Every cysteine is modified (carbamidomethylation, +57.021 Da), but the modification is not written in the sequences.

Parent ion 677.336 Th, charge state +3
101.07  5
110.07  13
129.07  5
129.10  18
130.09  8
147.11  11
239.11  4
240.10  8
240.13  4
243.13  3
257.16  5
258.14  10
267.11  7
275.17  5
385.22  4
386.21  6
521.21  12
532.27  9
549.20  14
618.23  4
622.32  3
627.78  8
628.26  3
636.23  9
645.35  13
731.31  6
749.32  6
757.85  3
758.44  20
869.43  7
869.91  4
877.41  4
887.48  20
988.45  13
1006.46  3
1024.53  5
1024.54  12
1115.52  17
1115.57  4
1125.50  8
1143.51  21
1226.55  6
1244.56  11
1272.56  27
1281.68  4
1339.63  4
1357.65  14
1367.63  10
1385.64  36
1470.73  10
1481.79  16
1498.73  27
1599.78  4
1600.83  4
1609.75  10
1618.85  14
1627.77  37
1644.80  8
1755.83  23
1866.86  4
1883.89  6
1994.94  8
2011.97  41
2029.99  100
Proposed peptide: [Gln->pyro-Glu]-QQGDHSLKEHELLEQQK
Estimated confidence: 99%
Formula: C86H136N26O31
Calculated mass: 2028.9865 Da
Bond coverage: 14 of 16
Observed mass: 2028.986 Da
Order taken from the database: Q1-Q2, G3-D4
Annotated peaks: 101.07 immonium Q; 110.07 immonium H; 129.10 y1-H2O; 130.09 y1-NH3; 147.11 y1; 239.11 internal-EH-CO; 240.10 b2; 243.13 internal-EL; 257.16 y2-H2O; 258.14 y2-NH3; 267.11 internal-EH; 275.17 y2; 385.22 y3-H2O; 386.21 y3-NH3; 532.27 y4; 618.23 b6-H2O; 627.78 b11-H2O++; 628.26 b11-NH3++; 636.23 b6; 645.35 y5; 731.31 b7-H2O; 749.32 b7; 758.44 y6; 877.41 b8; 887.48 y7; 988.45 b9-H2O; 1006.46 b9; 1024.54 y8; 1115.52 a10; 1125.50 b10-H2O; 1143.51 b10; 1244.56 a11; 1272.56 b11; 1281.68 y10; 1357.65 a12; 1367.63 b12-H2O; 1385.64 b12; 1470.73 a13; 1481.79 y12; 1498.73 b13; 1599.78 a14; 1609.75 b14-H2O; 1618.85 y13; 1627.77 b14; 1755.83 b15; 1866.86 b16-NH3; 1883.89 b16; 2029.99 precursor

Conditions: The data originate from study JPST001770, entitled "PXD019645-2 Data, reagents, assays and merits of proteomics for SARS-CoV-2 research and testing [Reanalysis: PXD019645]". Digestion of the proteins employed trypsin. Measured on Orbitrap Fusion Lumos.